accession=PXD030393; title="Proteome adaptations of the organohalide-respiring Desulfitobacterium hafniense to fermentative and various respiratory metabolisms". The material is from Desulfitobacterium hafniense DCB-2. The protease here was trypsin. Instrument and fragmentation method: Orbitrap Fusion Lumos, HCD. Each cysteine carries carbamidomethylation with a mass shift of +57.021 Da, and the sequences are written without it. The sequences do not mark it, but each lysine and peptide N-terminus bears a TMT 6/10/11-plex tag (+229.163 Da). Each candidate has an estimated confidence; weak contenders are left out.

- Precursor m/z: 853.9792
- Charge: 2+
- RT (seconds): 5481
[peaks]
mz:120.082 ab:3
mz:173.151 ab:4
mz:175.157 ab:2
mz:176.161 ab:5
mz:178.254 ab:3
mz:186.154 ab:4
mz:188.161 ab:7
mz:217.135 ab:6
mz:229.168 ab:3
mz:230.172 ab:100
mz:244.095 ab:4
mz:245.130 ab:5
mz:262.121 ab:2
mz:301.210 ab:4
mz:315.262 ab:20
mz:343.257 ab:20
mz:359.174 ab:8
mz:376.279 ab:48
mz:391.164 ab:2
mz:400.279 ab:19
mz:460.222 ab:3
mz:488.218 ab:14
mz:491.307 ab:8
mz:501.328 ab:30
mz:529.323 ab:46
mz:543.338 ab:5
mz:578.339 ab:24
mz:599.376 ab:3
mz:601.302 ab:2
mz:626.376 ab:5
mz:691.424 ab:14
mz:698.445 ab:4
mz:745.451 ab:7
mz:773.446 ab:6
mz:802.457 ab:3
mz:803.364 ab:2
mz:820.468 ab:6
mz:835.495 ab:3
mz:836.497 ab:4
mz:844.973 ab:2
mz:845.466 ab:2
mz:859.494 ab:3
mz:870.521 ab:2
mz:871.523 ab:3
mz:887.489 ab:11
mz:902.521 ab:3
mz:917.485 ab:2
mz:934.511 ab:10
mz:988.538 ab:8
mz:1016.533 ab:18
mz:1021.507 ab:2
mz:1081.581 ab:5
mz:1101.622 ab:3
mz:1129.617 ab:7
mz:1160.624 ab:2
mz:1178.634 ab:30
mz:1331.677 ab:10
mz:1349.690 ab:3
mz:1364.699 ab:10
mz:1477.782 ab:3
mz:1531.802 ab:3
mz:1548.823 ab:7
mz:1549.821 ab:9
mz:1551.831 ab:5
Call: IGEPFNEISDK
Estimated probability: 0.99
Modifications: only the fixed ones
Elemental formula: C71[13C]8H125N15[15N]2O24
Calculated monoisotopic mass: 1705.9292 Da
Intensity explained: 84%
Bonds covered: 10 of 10
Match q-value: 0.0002
Protein match: Prokaryotic membrane lipoprotein lipid attachment site profile (Dhaf_0273, B8G0S2)
Position in protein: 243-253
Protein's organism: Desulfitobacterium hafniense
Neutral mass: 1705.944 Da
Order not fixed by the main ion series: none
Peaks accounted for:
120.082	immonium F
217.135	internal PF-CO
230.172	tag ion
244.095	internal NE
245.130	internal PF
262.121	internal FN
315.262	a1
343.257	b1
359.174	internal PFN
376.279	y1
391.164	internal FNE
400.279	b2
488.218	internal EPFN
491.307	y2
501.328	a3
529.323	b3
578.339	y3
601.302	internal PFNEI
626.376	b4
691.424	y4
745.451	a5
773.446	b5
802.457	y5-H2O
820.468	y5
844.973	p-H2O^2
845.466	p-NH3^2
859.494	a6
887.489	b6
917.485	y6-NH3
934.511	y6
988.538	a7
1016.533	b7
1081.581	y7
1101.622	a8
1129.617	b8
1160.624	y8-H2O
1178.634	y8
1331.677	b10
1364.699	y10